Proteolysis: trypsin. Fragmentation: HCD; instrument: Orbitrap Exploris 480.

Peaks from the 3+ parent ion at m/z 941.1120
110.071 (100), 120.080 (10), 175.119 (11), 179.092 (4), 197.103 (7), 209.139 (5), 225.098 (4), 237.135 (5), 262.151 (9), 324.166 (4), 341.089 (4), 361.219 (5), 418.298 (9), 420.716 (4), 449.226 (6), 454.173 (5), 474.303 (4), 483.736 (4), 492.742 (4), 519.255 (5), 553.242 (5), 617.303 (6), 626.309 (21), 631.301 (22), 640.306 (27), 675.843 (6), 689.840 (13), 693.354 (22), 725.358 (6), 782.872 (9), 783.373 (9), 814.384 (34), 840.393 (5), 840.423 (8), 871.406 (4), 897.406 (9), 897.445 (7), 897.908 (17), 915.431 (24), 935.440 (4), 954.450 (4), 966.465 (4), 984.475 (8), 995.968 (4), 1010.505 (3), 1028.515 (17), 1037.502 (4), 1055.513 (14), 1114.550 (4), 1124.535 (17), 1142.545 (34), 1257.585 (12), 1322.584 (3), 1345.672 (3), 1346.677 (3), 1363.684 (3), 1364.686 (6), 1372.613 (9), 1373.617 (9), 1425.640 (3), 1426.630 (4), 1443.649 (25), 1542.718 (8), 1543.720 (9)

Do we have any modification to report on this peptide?
Yes. Mods: a TMTpro tag on the N-terminus, carbamidomethylation on C2 and phosphorylation on Y18.

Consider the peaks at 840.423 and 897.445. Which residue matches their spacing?
The residue matching the gap of 57.022 is glycine (G), residue mass 57.021.

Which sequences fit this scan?
[TMTpro]-LC[Carbamidomethyl]DFGSASHVADNDITPY[Phospho]LVSR
Probability correct: 99%

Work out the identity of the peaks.
110.071 Imm-H, 120.080 Imm-F, 175.119 y1+, 197.103 internal-SH-CO, 209.139 internal-HV-CO, 225.098 internal-SH, 237.135 internal-HV, 262.151 y2+, 324.166 internal-SHV, 341.089 internal-PY[Phospho], 361.219 y3+, 418.298 b1+, 454.173 internal-PY[Phospho]L, 474.303 y4+, 553.242 internal-PY[Phospho]LV, 631.301 b9-H2O++, 640.306 b9++, 689.840 b10++, 693.354 b3+, 725.358 b11++, 782.872 b12++, 783.373 b12++ isotope, 814.384 y6+, 840.393 y14++, 840.423 b4+, 897.406 b14++, 897.445 b5+, 897.908 b14++ isotope, 915.431 y7+, 935.440 prec-NH3+++, 966.465 b6-H2O+, 984.475 b6+, 995.968 b16-NH3++, 1010.505 y8-H2O+, 1028.515 y8+, 1037.502 b7-H2O+, 1055.513 b7+, 1114.550 a8+, 1124.535 b8-H2O+, 1142.545 b8+, 1257.585 y10+, 1372.613 y11+, 1373.617 y11+ isotope, 1425.640 y12-H2O+, 1426.630 y12-NH3+, 1443.649 y12+, 1542.718 y13+, 1543.720 y13+ isotope

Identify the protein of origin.
Serine/threonine-protein kinase PRP4 homolog (PRP4K, Q13523), residues 832 to 853.

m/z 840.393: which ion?
For m/z 840.393, the assignment is y14++: the last 14 residues (HVADNDITPYLVSR), charge 2+.